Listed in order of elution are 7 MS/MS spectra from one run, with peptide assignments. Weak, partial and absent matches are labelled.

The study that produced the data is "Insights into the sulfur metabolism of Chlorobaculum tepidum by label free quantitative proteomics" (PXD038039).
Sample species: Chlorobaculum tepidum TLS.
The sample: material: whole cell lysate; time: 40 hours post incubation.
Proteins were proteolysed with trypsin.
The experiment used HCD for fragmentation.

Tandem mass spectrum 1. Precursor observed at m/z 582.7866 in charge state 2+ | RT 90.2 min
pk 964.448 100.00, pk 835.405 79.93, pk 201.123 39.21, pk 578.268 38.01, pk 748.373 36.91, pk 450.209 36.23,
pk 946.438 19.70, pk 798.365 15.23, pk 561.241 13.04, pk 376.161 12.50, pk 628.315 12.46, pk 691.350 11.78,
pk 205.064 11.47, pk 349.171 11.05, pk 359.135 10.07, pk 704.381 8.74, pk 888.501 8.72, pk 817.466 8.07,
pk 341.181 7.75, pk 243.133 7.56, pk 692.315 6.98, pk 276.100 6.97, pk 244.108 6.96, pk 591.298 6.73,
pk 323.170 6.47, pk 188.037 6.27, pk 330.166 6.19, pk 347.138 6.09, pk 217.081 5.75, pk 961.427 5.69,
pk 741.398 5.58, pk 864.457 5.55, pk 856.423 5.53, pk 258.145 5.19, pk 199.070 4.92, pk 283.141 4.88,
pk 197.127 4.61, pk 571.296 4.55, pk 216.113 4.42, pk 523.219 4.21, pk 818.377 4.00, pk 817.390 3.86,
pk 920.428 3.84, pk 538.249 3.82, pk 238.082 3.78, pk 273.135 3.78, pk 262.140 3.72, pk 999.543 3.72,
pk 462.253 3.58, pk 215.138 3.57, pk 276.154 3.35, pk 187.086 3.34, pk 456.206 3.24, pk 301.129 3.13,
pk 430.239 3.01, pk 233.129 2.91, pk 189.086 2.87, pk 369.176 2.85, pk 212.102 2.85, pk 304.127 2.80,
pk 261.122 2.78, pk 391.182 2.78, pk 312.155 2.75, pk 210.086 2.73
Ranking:
  SIESGLQGW(+31.99)R	85%
Mods: dioxidation on W9
Molecular formula: C49H77N15O18
Matched intensity: 65%
Measured neutral mass: 1163.559 Da
Labelled peaks:
pk 964.448 100.00 <y8>, pk 835.405 79.93 <y7>, pk 201.123 39.21 <b2>, pk 578.268 38.01 <y4>, pk 748.373 36.91 <y6>, pk 450.209 36.23 <y3>,
pk 946.438 19.70 <y8-H2O>, pk 798.365 15.23 <?>, pk 561.241 13.04 <y4-NH3>, pk 376.161 12.50 <y2-NH3>, pk 628.315 12.46 <?>, pk 691.350 11.78 <y5>,
pk 205.064 11.47 <?>, pk 349.171 11.05 <?>, pk 359.135 10.07 <?>, pk 704.381 8.74 <?>, pk 888.501 8.72 <?>, pk 817.466 8.07 <?>,
pk 341.181 7.75 <?>, pk 243.133 7.56 <internal-IE>, pk 692.315 6.98 <?>, pk 276.100 6.97 <internal-GW(+31.99)>, pk 244.108 6.96 <?>, pk 591.298 6.73 <?>,
pk 323.170 6.47 <?>, pk 188.037 6.27 <?>, pk 330.166 6.19 <b3>, pk 347.138 6.09 <?>, pk 217.081 5.75 <internal-ES>, pk 961.427 5.69 <?>,
pk 741.398 5.58 <?>, pk 864.457 5.55 <?>, pk 856.423 5.53 <?>, pk 258.145 5.19 <internal-SGL>, pk 199.070 4.92 <internal-ES-H2O>, pk 283.141 4.88 <?>,
pk 197.127 4.61 <?>, pk 571.296 4.55 <?>, pk 216.113 4.42 <?>, pk 523.219 4.21 <?>, pk 818.377 4.00 <y7-NH3>, pk 817.390 3.86 <y7-H2O>,
pk 920.428 3.84 <?>, pk 538.249 3.82 <?>, pk 238.082 3.78 <?>, pk 273.135 3.78 <?>, pk 262.140 3.72 <?>, pk 999.543 3.72 <?>,
pk 462.253 3.58 <?>, pk 215.138 3.57 <internal-IE-CO>, pk 276.154 3.35 <?>, pk 187.086 3.34 <?>, pk 456.206 3.24 <b5-H2O>, pk 301.129 3.13 <?>,
pk 430.239 3.01 <?>, pk 233.129 2.91 <?>, pk 189.086 2.87 <internal-ES-CO>, pk 369.176 2.85 <?>, pk 212.102 2.85 <?>, pk 304.127 2.80 <?>,
pk 261.122 2.78 <?>, pk 391.182 2.78 <?>, pk 312.155 2.75 <b3-H2O>, pk 210.086 2.73 <?>

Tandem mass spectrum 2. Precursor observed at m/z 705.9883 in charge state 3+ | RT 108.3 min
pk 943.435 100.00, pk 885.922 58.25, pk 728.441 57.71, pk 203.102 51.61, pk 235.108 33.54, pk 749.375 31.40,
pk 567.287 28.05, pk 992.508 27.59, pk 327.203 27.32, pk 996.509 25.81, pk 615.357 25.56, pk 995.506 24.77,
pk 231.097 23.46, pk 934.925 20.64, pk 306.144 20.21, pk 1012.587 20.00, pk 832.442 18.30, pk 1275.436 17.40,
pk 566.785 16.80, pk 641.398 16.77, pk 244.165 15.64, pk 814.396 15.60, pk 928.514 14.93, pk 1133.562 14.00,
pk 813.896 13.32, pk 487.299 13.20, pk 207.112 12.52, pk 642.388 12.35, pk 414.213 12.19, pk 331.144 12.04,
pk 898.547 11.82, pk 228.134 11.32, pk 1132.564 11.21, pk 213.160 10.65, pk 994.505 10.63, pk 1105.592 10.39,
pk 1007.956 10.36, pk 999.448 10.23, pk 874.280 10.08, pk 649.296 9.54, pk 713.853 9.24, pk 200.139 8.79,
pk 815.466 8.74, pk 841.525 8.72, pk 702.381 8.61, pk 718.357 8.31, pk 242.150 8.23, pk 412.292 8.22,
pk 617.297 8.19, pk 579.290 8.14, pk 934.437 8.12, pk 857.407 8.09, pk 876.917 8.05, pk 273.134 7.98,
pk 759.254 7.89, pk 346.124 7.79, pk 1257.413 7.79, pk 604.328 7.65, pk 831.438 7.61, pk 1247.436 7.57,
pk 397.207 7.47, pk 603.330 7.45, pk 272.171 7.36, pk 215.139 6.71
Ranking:
  TEDGSEAYNDNGILQQAIR with a sodium ion in place of a proton (+21.982 Da); the site is not settled	90%
Measured neutral mass: 2114.943 Da
Labelled peaks:
pk 943.435 100.00 <y17(2+)>, pk 885.922 58.25 <y16(2+)>, pk 728.441 57.71 <y6>, pk 203.102 51.61 <a2>, pk 235.108 33.54 <internal-AY>, pk 749.375 31.40 <y13(2+)>,
pk 567.287 28.05 <?>, pk 992.508 27.59 <?>, pk 327.203 27.32 <?>, pk 996.509 25.81 <?>, pk 615.357 25.56 <y5>, pk 995.506 24.77 <?>,
pk 231.097 23.46 <b2>, pk 934.925 20.64 <y17-NH3(2+)>, pk 306.144 20.21 <?>, pk 1012.587 20.00 <y9>, pk 832.442 18.30 <?>, pk 1275.436 17.40 <b12>,
pk 566.785 16.80 <y10-NH3(2+)>, pk 641.398 16.77 <?>, pk 244.165 15.64 <?>, pk 814.396 15.60 <y14(2+) M+1>, pk 928.514 14.93 <?>, pk 1133.562 14.00 <y10-NH3 M+1>,
pk 813.896 13.32 <y14(2+)>, pk 487.299 13.20 <y4>, pk 207.112 12.52 <internal-AY-CO>, pk 642.388 12.35 <?>, pk 414.213 12.19 <?>, pk 331.144 12.04 <?>,
pk 898.547 11.82 <y8>, pk 228.134 11.32 <?>, pk 1132.564 11.21 <y10-NH3>, pk 213.160 10.65 <?>, pk 994.505 10.63 <?>, pk 1105.592 10.39 <?>,
pk 1007.956 10.36 <y18(2+)>, pk 999.448 10.23 <y18-NH3(2+)>, pk 874.280 10.08 <?>, pk 649.296 9.54 <?>, pk 713.853 9.24 <y12(2+)>, pk 200.139 8.79 <?>,
pk 815.466 8.74 <?>, pk 841.525 8.72 <y7>, pk 702.381 8.61 <?>, pk 718.357 8.31 <?>, pk 242.150 8.23 <internal-LQ>, pk 412.292 8.22 <?>,
pk 617.297 8.19 <?>, pk 579.290 8.14 <?>, pk 934.437 8.12 <y17-H2O(2+)>, pk 857.407 8.09 <y15(2+)>, pk 876.917 8.05 <y16-H2O(2+)>, pk 273.134 7.98 <?>,
pk 759.254 7.89 <?>, pk 346.124 7.79 <b3>, pk 1257.413 7.79 <?>, pk 604.328 7.65 <?>, pk 831.438 7.61 <?>, pk 1247.436 7.57 <a12>,
pk 397.207 7.47 <?>, pk 603.330 7.45 <?>, pk 272.171 7.36 <?>, pk 215.139 6.71 <?>

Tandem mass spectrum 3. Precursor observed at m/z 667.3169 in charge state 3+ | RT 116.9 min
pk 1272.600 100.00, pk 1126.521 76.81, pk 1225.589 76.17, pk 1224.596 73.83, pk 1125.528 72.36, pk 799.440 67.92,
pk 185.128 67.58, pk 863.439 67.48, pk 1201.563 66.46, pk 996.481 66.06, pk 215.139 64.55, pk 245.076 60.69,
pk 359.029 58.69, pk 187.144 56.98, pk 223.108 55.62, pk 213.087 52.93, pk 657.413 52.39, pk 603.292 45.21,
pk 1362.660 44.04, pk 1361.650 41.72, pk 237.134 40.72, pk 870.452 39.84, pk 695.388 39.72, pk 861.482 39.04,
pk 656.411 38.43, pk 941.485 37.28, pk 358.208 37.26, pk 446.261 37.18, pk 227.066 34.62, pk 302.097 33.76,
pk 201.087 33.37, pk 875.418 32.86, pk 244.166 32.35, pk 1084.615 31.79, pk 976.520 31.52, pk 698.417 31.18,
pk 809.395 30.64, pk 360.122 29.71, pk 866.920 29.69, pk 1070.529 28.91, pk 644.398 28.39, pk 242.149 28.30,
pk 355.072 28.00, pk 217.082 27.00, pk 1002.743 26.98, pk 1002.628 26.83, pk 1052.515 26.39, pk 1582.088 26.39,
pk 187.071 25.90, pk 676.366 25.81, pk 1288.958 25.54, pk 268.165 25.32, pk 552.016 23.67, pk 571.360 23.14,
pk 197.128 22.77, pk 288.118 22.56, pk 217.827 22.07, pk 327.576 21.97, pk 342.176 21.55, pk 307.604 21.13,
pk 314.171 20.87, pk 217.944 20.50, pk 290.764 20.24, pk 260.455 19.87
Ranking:
  IAEDEGIAMEAGHW(+15.99)DLVK	35%
Measured neutral mass: 1998.929 Da
Labelled peaks:
pk 1272.600 100.00 <y11>, pk 1126.521 76.81 <?>, pk 1225.589 76.17 <?>, pk 1224.596 73.83 <?>, pk 1125.528 72.36 <?>, pk 799.440 67.92 <?>,
pk 185.128 67.58 <b2>, pk 863.439 67.48 <?>, pk 1201.563 66.46 <y10>, pk 996.481 66.06 <?>, pk 215.139 64.55 <?>, pk 245.076 60.69 <?>,
pk 359.029 58.69 <?>, pk 187.144 56.98 <?>, pk 223.108 55.62 <?>, pk 213.087 52.93 <?>, pk 657.413 52.39 <?>, pk 603.292 45.21 <?>,
pk 1362.660 44.04 <?>, pk 1361.650 41.72 <?>, pk 237.134 40.72 <?>, pk 870.452 39.84 <y7>, pk 695.388 39.72 <?>, pk 861.482 39.04 <?>,
pk 656.411 38.43 <?>, pk 941.485 37.28 <y8>, pk 358.208 37.26 <?>, pk 446.261 37.18 <?>, pk 227.066 34.62 <?>, pk 302.097 33.76 <?>,
pk 201.087 33.37 <?>, pk 875.418 32.86 <?>, pk 244.166 32.35 <?>, pk 1084.615 31.79 <?>, pk 976.520 31.52 <?>, pk 698.417 31.18 <?>,
pk 809.395 30.64 <?>, pk 360.122 29.71 <?>, pk 866.920 29.69 <?>, pk 1070.529 28.91 <y9>, pk 644.398 28.39 <?>, pk 242.149 28.30 <?>,
pk 355.072 28.00 <?>, pk 217.082 27.00 <?>, pk 1002.743 26.98 <?>, pk 1002.628 26.83 <?>, pk 1052.515 26.39 <y9-H2O>, pk 1582.088 26.39 <?>,
pk 187.071 25.90 <?>, pk 676.366 25.81 <y5>, pk 1288.958 25.54 <?>, pk 268.165 25.32 <?>, pk 552.016 23.67 <?>, pk 571.360 23.14 <?>,
pk 197.128 22.77 <?>, pk 288.118 22.56 <?>, pk 217.827 22.07 <?>, pk 327.576 21.97 <?>, pk 342.176 21.55 <?>, pk 307.604 21.13 <?>,
pk 314.171 20.87 <b3>, pk 217.944 20.50 <?>, pk 290.764 20.24 <?>, pk 260.455 19.87 <?>

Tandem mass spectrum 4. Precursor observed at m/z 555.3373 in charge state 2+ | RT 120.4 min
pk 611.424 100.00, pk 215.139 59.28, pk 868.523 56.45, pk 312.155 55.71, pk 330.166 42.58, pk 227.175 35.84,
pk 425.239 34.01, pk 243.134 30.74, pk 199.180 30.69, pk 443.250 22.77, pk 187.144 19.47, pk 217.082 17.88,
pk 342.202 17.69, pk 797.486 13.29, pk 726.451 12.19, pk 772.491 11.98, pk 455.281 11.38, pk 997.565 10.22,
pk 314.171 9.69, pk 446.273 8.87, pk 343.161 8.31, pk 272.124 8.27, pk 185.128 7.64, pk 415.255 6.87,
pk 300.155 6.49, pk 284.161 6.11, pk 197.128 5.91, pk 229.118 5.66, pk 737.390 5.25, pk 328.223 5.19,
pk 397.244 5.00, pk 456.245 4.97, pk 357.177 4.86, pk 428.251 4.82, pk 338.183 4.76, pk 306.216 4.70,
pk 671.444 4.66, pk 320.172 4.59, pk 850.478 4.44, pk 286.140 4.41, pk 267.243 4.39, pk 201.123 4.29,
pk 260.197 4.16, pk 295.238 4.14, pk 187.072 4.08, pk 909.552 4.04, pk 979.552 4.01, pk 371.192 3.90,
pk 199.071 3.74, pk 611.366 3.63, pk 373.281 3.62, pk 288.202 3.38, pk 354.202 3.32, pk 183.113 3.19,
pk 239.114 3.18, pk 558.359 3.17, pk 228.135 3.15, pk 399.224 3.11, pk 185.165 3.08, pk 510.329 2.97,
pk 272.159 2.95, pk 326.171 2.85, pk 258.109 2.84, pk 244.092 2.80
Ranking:
  SLHTIGQLLK	80%
Measured neutral mass: 1108.660 Da
Labelled peaks:
pk 611.424 100.00 <?>, pk 215.139 59.28 <?>, pk 868.523 56.45 <?>, pk 312.155 55.71 <?>, pk 330.166 42.58 <?>, pk 227.175 35.84 <?>,
pk 425.239 34.01 <?>, pk 243.134 30.74 <?>, pk 199.180 30.69 <?>, pk 443.250 22.77 <?>, pk 187.144 19.47 <?>, pk 217.082 17.88 <?>,
pk 342.202 17.69 <?>, pk 797.486 13.29 <?>, pk 726.451 12.19 <?>, pk 772.491 11.98 <y7>, pk 455.281 11.38 <y8(2+)>, pk 997.565 10.22 <?>,
pk 314.171 9.69 <?>, pk 446.273 8.87 <y8-H2O(2+)>, pk 343.161 8.31 <?>, pk 272.124 8.27 <?>, pk 185.128 7.64 <?>, pk 415.255 6.87 <?>,
pk 300.155 6.49 <?>, pk 284.161 6.11 <?>, pk 197.128 5.91 <?>, pk 229.118 5.66 <?>, pk 737.390 5.25 <b7>, pk 328.223 5.19 <?>,
pk 397.244 5.00 <?>, pk 456.245 4.97 <?>, pk 357.177 4.86 <?>, pk 428.251 4.82 <?>, pk 338.183 4.76 <b3>, pk 306.216 4.70 <?>,
pk 671.444 4.66 <y6>, pk 320.172 4.59 <b3-H2O>, pk 850.478 4.44 <b8>, pk 286.140 4.41 <?>, pk 267.243 4.39 <?>, pk 201.123 4.29 <b2>,
pk 260.197 4.16 <y2>, pk 295.238 4.14 <?>, pk 187.072 4.08 <?>, pk 909.552 4.04 <y8>, pk 979.552 4.01 <?>, pk 371.192 3.90 <?>,
pk 199.071 3.74 <?>, pk 611.366 3.63 <?>, pk 373.281 3.62 <y3>, pk 288.202 3.38 <?>, pk 354.202 3.32 <?>, pk 183.113 3.19 <b2-H2O>,
pk 239.114 3.18 <?>, pk 558.359 3.17 <y5>, pk 228.135 3.15 <?>, pk 399.224 3.11 <?>, pk 185.165 3.08 <?>, pk 510.329 2.97 <?>,
pk 272.159 2.95 <?>, pk 326.171 2.85 <?>, pk 258.109 2.84 <?>, pk 244.092 2.80 <?>

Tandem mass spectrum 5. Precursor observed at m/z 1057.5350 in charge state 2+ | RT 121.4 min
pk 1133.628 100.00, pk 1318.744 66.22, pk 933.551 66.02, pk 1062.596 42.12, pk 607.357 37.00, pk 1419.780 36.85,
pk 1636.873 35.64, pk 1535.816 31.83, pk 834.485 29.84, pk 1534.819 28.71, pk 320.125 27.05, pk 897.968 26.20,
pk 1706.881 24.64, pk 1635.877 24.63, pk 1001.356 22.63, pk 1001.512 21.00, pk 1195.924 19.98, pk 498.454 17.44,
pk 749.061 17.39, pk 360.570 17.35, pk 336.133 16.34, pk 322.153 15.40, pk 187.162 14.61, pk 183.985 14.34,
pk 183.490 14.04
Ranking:
  FGDSATDTGKAEVQVALFTR as its M+1 isotope	99%
Mods: none
Molecular formula: C92H145N25O32
Matched intensity: 72%
Measured neutral mass: 2113.055 Da (M+1 peak)
Labelled peaks:
pk 1133.628 100.00 <y10>, pk 1318.744 66.22 <y12>, pk 933.551 66.02 <y8>, pk 1062.596 42.12 <y9>, pk 607.357 37.00 <y5>, pk 1419.780 36.85 <y13>,
pk 1636.873 35.64 <y15 M+1>, pk 1535.816 31.83 <y14 M+1>, pk 834.485 29.84 <y7>, pk 1534.819 28.71 <y14>, pk 320.125 27.05 <b3>, pk 897.968 26.20 <?>,
pk 1706.881 24.64 <y16>, pk 1635.877 24.63 <y15>, pk 1001.356 22.63 <?>, pk 1001.512 21.00 <?>, pk 1195.924 19.98 <?>, pk 498.454 17.44 <?>,
pk 749.061 17.39 <?>, pk 360.570 17.35 <?>, pk 336.133 16.34 <?>, pk 322.153 15.40 <?>, pk 187.162 14.61 <?>, pk 183.985 14.34 <?>,
pk 183.490 14.04 <?>

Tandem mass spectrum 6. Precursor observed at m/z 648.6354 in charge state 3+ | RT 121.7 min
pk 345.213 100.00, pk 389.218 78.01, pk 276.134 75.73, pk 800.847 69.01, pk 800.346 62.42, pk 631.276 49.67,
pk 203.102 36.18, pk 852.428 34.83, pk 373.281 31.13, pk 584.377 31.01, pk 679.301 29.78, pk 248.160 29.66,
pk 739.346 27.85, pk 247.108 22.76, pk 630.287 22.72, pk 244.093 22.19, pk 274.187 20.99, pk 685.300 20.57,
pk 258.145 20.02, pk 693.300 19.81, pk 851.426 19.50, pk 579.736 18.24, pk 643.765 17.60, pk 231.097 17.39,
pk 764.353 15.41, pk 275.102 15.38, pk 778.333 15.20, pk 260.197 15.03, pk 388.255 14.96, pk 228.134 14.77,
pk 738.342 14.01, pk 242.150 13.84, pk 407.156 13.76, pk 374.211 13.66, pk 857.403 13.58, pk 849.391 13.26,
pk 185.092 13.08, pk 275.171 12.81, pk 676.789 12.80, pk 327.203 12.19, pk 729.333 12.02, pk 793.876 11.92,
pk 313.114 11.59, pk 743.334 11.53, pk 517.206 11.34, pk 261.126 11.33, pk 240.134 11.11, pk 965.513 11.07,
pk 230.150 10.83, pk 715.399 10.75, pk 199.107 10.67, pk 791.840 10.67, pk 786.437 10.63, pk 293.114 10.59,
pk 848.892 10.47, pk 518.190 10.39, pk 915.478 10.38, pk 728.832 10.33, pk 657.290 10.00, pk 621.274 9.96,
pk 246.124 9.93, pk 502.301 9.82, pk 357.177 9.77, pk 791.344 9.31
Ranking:
  TEQYENLIEAGVVDPTK with a calcium ion in place of two protons (+37.947 Da) (unlocalised)	40%
Measured neutral mass: 1942.884 Da
Labelled peaks:
pk 345.213 100.00 <y3>, pk 389.218 78.01 <?>, pk 276.134 75.73 <?>, pk 800.847 69.01 <?>, pk 800.346 62.42 <?>, pk 631.276 49.67 <?>,
pk 203.102 36.18 <a2>, pk 852.428 34.83 <?>, pk 373.281 31.13 <?>, pk 584.377 31.01 <?>, pk 679.301 29.78 <?>, pk 248.160 29.66 <y2>,
pk 739.346 27.85 <?>, pk 247.108 22.76 <?>, pk 630.287 22.72 <?>, pk 244.093 22.19 <?>, pk 274.187 20.99 <?>, pk 685.300 20.57 <?>,
pk 258.145 20.02 <?>, pk 693.300 19.81 <?>, pk 851.426 19.50 <?>, pk 579.736 18.24 <?>, pk 643.765 17.60 <?>, pk 231.097 17.39 <b2>,
pk 764.353 15.41 <?>, pk 275.102 15.38 <?>, pk 778.333 15.20 <?>, pk 260.197 15.03 <?>, pk 388.255 14.96 <?>, pk 228.134 14.77 <?>,
pk 738.342 14.01 <?>, pk 242.150 13.84 <?>, pk 407.156 13.76 <?>, pk 374.211 13.66 <?>, pk 857.403 13.58 <y15(2+)>, pk 849.391 13.26 <y15-NH3(2+) M+1>,
pk 185.092 13.08 <?>, pk 275.171 12.81 <?>, pk 676.789 12.80 <?>, pk 327.203 12.19 <y3-H2O>, pk 729.333 12.02 <?>, pk 793.876 11.92 <?>,
pk 313.114 11.59 <?>, pk 743.334 11.53 <?>, pk 517.206 11.34 <?>, pk 261.126 11.33 <?>, pk 240.134 11.11 <?>, pk 965.513 11.07 <?>,
pk 230.150 10.83 <y2-H2O>, pk 715.399 10.75 <y7>, pk 199.107 10.67 <?>, pk 791.840 10.67 <?>, pk 786.437 10.63 <y8>, pk 293.114 10.59 <?>,
pk 848.892 10.47 <y15-NH3(2+)>, pk 518.190 10.39 <?>, pk 915.478 10.38 <y9>, pk 728.832 10.33 <?>, pk 657.290 10.00 <?>, pk 621.274 9.96 <?>,
pk 246.124 9.93 <?>, pk 502.301 9.82 <?>, pk 357.177 9.77 <?>, pk 791.344 9.31 <?>

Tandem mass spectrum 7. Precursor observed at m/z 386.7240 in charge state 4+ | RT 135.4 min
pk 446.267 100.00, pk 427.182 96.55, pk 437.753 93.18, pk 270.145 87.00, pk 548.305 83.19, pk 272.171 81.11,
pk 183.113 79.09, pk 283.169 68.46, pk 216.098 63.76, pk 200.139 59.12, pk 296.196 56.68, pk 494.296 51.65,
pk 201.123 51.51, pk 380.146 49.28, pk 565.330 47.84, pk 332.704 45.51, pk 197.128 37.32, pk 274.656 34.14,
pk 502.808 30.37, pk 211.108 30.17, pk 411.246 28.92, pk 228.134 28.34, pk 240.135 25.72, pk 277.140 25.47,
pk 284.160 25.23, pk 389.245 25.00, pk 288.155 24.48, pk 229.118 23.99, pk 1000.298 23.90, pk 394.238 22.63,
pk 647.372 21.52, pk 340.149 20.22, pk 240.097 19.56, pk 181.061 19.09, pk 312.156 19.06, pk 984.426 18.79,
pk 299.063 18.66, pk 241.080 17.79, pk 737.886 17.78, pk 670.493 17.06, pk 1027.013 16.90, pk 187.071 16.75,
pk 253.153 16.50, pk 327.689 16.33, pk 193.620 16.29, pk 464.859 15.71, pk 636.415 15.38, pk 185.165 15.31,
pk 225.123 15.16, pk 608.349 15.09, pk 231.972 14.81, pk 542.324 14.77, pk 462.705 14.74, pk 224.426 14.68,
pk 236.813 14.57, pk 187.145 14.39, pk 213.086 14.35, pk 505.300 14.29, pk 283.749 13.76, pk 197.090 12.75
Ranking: not identified
Measured neutral mass: 1542.867 Da